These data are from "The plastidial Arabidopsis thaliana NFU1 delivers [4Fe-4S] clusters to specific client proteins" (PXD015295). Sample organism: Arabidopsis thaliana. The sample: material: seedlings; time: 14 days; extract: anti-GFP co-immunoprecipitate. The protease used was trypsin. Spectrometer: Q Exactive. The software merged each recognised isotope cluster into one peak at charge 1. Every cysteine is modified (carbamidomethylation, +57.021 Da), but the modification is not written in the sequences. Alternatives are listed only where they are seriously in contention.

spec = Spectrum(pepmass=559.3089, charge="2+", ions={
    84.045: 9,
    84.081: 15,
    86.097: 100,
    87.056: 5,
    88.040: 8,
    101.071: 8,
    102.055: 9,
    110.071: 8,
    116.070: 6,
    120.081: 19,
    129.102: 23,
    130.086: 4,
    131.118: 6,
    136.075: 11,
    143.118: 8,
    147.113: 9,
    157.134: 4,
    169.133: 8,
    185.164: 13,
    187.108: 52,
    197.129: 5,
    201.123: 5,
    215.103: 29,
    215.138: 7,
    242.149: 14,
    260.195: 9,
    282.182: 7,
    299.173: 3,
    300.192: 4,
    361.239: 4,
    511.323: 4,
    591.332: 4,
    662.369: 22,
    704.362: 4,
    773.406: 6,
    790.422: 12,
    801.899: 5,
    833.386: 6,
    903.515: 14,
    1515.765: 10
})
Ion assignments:
- Imm-E-H2O, 84.05
- Imm-K-NH3, 84.08
- Imm-L/I, 86.10
- a1, 88.04
- Imm-Q, 101.07
- Imm-E, 102.06
- y1-H2O, 129.10
- y1-NH3, 130.09
- y1, 147.11
- a2, 187.11
- TI-H2O internal, 197.13
- b2, 215.10
- TI internal, 215.14
- LQ internal, 242.15
- y2, 260.20
- a3, 300.19
- y3, 361.24
- y5, 591.33
- y6, 662.37
- y7-NH3, 773.41
- y7, 790.42
- y8, 903.52
Shortlist:
1) DVLQATETIK: near certain, 99%
Precursor error: +0.5 ppm; Residues the ladder does not order: D1-V2, T6-E7